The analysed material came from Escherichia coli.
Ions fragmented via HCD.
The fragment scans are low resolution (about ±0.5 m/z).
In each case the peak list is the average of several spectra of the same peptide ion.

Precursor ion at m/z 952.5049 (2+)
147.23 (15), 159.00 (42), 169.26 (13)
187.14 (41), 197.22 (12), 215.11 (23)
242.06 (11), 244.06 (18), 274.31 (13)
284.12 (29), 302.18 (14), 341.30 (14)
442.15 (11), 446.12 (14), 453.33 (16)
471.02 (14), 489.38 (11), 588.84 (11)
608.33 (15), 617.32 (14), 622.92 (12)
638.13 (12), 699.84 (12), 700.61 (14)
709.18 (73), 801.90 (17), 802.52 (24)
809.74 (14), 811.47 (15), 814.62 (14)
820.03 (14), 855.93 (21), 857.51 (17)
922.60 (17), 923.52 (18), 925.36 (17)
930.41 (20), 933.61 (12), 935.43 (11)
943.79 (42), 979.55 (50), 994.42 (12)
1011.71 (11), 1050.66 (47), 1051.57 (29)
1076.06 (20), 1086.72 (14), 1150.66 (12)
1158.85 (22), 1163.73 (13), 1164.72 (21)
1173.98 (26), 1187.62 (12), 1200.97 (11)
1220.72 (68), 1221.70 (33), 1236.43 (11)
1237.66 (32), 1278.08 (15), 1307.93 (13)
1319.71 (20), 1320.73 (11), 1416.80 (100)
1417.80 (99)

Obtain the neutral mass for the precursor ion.
Neutral mass = 2 × (m/z − 1.00728) = 1902.995 Da.

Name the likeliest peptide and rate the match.
- TISWPVGLAGGFQGSLTGR	almost certain

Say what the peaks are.
159.00 is Imm-W | 187.14 is a2 | 197.22 is b2-H2O | 215.11 is b2 or y2-NH3 | 274.31 is a3 | 284.12 is b3-H2O | 302.18 is b3 | 709.18 is y15^2 | 801.90 is y16^2 | 922.60 is y9 | 943.79 is precursor-H2O^2 | 979.55 is y10 | 1050.66 is y11 | 1051.57 is y11 M+1 | 1163.73 is y12 | 1220.72 is y13 | 1221.70 is y13 M+1 | 1319.71 is y14 | 1320.73 is y14 M+1 | 1416.80 is y15 | 1417.80 is y15 M+1